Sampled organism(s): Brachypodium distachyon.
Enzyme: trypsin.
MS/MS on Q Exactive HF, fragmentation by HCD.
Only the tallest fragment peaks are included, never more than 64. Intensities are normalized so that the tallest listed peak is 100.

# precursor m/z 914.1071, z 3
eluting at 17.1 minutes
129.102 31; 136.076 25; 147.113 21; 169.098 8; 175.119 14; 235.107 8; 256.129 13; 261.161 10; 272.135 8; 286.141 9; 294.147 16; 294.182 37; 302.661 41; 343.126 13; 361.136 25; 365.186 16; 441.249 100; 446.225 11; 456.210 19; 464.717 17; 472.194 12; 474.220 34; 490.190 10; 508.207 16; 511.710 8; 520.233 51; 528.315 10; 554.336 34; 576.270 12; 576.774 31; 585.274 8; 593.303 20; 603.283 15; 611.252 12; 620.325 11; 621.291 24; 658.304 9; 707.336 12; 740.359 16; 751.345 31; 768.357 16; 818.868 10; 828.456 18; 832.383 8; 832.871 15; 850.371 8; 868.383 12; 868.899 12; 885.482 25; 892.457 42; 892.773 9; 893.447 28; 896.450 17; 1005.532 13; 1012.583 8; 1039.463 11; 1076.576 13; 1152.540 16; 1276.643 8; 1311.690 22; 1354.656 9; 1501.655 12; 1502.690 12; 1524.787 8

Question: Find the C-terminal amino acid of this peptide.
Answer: K (lysine).

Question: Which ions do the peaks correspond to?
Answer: 147.11 -> y1+ +K; 294.15 -> y2+ +M(ox); 365.19 -> y3+ +A; 707.34 -> y6+ +DVQ; 892.46 -> y8+ +GK; 1005.53 -> y9+ +I; 1076.58 -> y10+ +A; 620.33 -> y11++ +Y; 1354.66 -> y12+ +N(deam); 272.14 -> b2+ +RD; 611.25 -> b5+ +HSD; 456.21 -> b8++ +VSN; 1039.46 -> b9+ +Q; 520.23 -> b9++; 1152.54 -> b10+ +L; 576.77 -> b10++; 658.30 -> b11++ +Y; 1501.66 -> b13+ +AN(deam); 751.35 -> b13++; 832.87 -> b14++ +Y; 868.38 -> b15++ +A; 129.10 -> y1-H2O+; 528.32 -> y5-CH4SO+; 828.46 -> y8-CH4SO+; 1012.58 -> y10-CH4SO+; 511.71 -> b9-NH3++; 892.77 -> precursor-CH4SO+++; 136.08 -> Y immonium

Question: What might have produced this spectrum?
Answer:
#1 RDHSDVSNQLYAN(deam)YAIGKDVQAM(ox)K [99%]

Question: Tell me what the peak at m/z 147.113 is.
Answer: The signal at m/z 147.113 corresponds to y1+, namely the last residue (K), charge 1+.

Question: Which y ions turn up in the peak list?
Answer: y1, y2, y3, y6, y8, y9, y10, y11 and y12.

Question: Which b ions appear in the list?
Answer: b2, b5, b8, b9, b10, b11, b13, b14 and b15.